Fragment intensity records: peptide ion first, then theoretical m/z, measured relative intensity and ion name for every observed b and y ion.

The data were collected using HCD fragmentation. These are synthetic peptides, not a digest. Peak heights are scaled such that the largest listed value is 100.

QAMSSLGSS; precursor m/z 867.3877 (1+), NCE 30
1) peak 193.082 12 <y2>
2) peak 200.103 75 <b2>
3) peak 250.103 15 <y3>
4) peak 331.143 100 <b3>
5) peak 363.187 25 <y4>
6) peak 418.175 32 <b4>
7) peak 450.219 18 <y5>
8) peak 505.208 21 <b5>
9) peak 537.251 29 <y6>
10) peak 618.292 16 <b6>
11) peak 668.292 22 <y7>
12) peak 675.313 21 <b7>
13) peak 762.345 12 <b8>

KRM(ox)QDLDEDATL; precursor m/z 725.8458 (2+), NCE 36
1) peak 132.102 23 <y1>
2) peak 233.150 78 <y2>
3) peak 285.203 7 <b2>
4) peak 394.708 8 <b6^2+>
5) peak 452.221 49 <b7^2+>
6) peak 516.743 24 <b8^2+>
7) peak 560.297 9 <b4>
8) peak 574.256 100 <b9^2+>
9) peak 609.775 17 <b10^2+>
10) peak 675.324 26 <b5>
11) peak 788.408 13 <b6>
12) peak 903.435 23 <b7>
13) peak 1032.478 7 <b8>
14) peak 1147.505 27 <b9>
15) peak 1218.542 17 <b10>

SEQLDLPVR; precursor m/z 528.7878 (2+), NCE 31
1) peak 175.119 10 <y1>
2) peak 217.082 48 <b2>
3) peak 242.666 2 <y4^2+>
4) peak 274.187 2 <y2>
5) peak 345.140 33 <b3>
6) peak 371.240 72 <y3>
7) peak 420.751 3 <y7^2+>
8) peak 458.225 4 <b4>
9) peak 484.324 71 <y4>
10) peak 573.251 3 <b5>
11) peak 599.351 100 <y5>
12) peak 712.435 81 <y6>
13) peak 840.494 75 <y7>

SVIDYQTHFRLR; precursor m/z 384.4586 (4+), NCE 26
1) peak 175.119 3 <y1>
2) peak 187.108 11 <b2>
3) peak 296.190 2 <y4^2+>
4) peak 364.719 3 <y5^2+>
5) peak 374.205 3 <y8^3+>
6) peak 412.548 5 <y9^3+>
7) peak 415.243 13 <y6^2+>
8) peak 450.242 5 <y10^3+>
9) peak 479.272 17 <y7^2+>
10) peak 560.804 59 <y8^2+>
11) peak 618.318 100 <y9^2+>
12) peak 674.860 2 <y10^2+>

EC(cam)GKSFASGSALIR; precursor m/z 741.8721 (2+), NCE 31
1) peak 175.119 17 <y1>
2) peak 288.203 5 <y2>
3) peak 290.081 16 <b2>
4) peak 347.102 6 <b3>
5) peak 401.287 3 <y3>
6) peak 472.324 3 <y4>
7) peak 475.197 4 <b4>
8) peak 559.356 4 <y5>
9) peak 562.229 9 <b5>
10) peak 568.825 11 <y11^2+>
11) peak 597.336 15 <y12^2+>
12) peak 616.378 18 <y6>
13) peak 677.351 21 <y13^2+>
14) peak 703.410 42 <y7>
15) peak 709.297 5 <b6>
16) peak 774.447 52 <y8>
17) peak 780.334 3 <b7>
18) peak 921.515 49 <y9>
19) peak 1008.547 100 <y10>
20) peak 1136.642 6 <y11>
21) peak 1193.664 19 <y12>
22) peak 1308.625 2 <b13>

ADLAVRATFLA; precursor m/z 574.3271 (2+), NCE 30
1) peak 187.071 10 <b2>
2) peak 203.139 28 <y2>
3) peak 300.155 20 <b3>
4) peak 350.207 3 <y3>
5) peak 371.193 7 <b4>
6) peak 399.727 2 <b8^2+>
7) peak 473.261 4 <b9^2+>
8) peak 626.362 5 <b6>
9) peak 678.393 15 <y6>
10) peak 697.399 7 <b7>
11) peak 777.462 23 <y7>
12) peak 798.447 25 <b8>
13) peak 848.499 31 <y8>
14) peak 945.515 100 <b9>
15) peak 961.583 11 <y9>
16) peak 1058.599 9 <b10>

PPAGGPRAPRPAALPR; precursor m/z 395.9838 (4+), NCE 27
1) peak 439.272 1 <y8^2+>
2) peak 462.941 7 <y14^3+>
3) peak 495.292 100 <y15^3+>
4) peak 624.383 2 <y6>

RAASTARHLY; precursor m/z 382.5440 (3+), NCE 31
1) peak 182.081 25 <y1>
2) peak 228.146 3 <b2>
3) peak 295.165 7 <y2>
4) peak 299.183 6 <b3>
5) peak 357.704 80 <b7^2+>
6) peak 386.215 7 <b4>
7) peak 426.233 100 <b8^2+>
8) peak 432.224 2 <y3>
9) peak 482.775 20 <b9^2+>
10) peak 487.262 4 <b5>
11) peak 558.299 6 <b6>
12) peak 588.325 4 <y4>
13) peak 659.362 7 <y5>
14) peak 714.401 14 <b7>
15) peak 760.410 2 <y6>

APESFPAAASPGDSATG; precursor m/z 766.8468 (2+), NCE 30
1) peak 169.097 18 <b2>
2) peak 177.087 77 <y2>
3) peak 248.124 7 <y3>
4) peak 298.140 18 <b3>
5) peak 385.172 17 <b4>
6) peak 532.240 28 <b5>
7) peak 604.257 100 <y7>
8) peak 629.293 8 <b6>
9) peak 691.289 37 <y8>
10) peak 700.330 16 <b7>
11) peak 771.367 23 <b8>
12) peak 842.404 25 <b9>
13) peak 929.436 38 <b10>
14) peak 1001.453 18 <y12>

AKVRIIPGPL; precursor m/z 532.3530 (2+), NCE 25
1) peak 200.139 4 <b2>
2) peak 229.155 41 <y2>
3) peak 286.176 8 <y3>
4) peak 299.208 1 <b3>
5) peak 341.242 2 <b6^2+>
6) peak 383.229 97 <y4>
7) peak 389.769 11 <b7^2+>
8) peak 418.279 5 <b8^2+>
9) peak 455.309 2 <b4>
10) peak 466.806 23 <b9^2+>
11) peak 496.313 4 <y5>
12) peak 496.834 2 <y9^2+>
13) peak 568.393 4 <b5>
14) peak 681.477 100 <b6>
15) peak 765.498 3 <y7>
16) peak 778.530 3 <b7>
17) peak 835.551 33 <b8>
18) peak 864.567 11 <y8>

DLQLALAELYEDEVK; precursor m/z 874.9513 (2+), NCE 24
1) peak 147.113 10 <y1>
2) peak 229.118 19 <b2>
3) peak 246.181 7 <y2>
4) peak 357.177 77 <b3>
5) peak 375.224 6 <y3>
6) peak 470.261 43 <b4>
7) peak 490.251 14 <y4>
8) peak 541.298 76 <b5>
9) peak 619.293 18 <y5>
10) peak 654.382 42 <b6>
11) peak 725.419 26 <b7>
12) peak 760.896 8 <y13^2+>
13) peak 782.357 45 <y6>
14) peak 854.462 20 <b8>
15) peak 895.441 32 <y7>
16) peak 967.546 13 <b9>
17) peak 1024.483 59 <y8>
18) peak 1095.520 100 <y9>
19) peak 1130.609 4 <b10>
20) peak 1208.604 85 <y10>
21) peak 1259.652 1 <b11>
22) peak 1279.642 65 <y11>
23) peak 1374.679 1 <b12>
24) peak 1392.726 33 <y12>
25) peak 1503.721 2 <b13>
26) peak 1520.784 2 <y13>